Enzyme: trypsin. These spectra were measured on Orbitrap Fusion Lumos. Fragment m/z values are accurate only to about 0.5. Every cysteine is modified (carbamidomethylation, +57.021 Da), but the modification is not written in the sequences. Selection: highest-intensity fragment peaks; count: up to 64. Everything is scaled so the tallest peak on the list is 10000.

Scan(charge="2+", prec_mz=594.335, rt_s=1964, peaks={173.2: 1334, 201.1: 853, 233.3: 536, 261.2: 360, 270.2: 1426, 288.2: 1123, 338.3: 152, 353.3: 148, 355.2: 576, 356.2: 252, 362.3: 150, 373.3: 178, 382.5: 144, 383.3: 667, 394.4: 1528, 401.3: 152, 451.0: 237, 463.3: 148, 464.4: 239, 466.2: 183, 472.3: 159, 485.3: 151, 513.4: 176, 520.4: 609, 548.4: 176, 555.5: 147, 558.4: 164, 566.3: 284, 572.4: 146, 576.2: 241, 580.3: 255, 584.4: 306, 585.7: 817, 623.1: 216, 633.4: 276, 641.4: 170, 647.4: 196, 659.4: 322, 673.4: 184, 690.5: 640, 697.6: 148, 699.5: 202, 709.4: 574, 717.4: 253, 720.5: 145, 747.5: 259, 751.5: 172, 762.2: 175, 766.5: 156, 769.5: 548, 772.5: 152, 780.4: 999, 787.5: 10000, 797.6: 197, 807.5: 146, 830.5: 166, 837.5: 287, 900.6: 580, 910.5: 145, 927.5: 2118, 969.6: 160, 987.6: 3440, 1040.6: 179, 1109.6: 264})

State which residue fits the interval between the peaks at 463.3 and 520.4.
They sit 57.1 apart, and that matches glycine (G) (residue mass 57.0).

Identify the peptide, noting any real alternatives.
SISLPGLGTSAGK, probability 99%

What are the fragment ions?
y9 = 787.5; y11 = 987.6; y9++ = 394.4; b3-H2O = 270.2; a2 = 173.2; b3 = 288.2; b2 = 201.1; p-H2O++ = 585.7; b4-H2O = 383.3; y8 = 690.5; y6 = 520.4; y10 = 900.6; y9-H2O = 769.5; y7 = 633.4; y10++ = 451.0; y5 = 463.3

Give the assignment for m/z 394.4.
The peak at m/z 394.4 is y9++: the last 9 residues (PGLGTSAGK), charge 2+.

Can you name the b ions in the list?
b2 and b3.

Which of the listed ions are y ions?
y5, y6, y7, y8, y9, y10 and y11.

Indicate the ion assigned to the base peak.
Identity of m/z 787.5: y9 - the last 9 residues (PGLGTSAGK), charge 1+.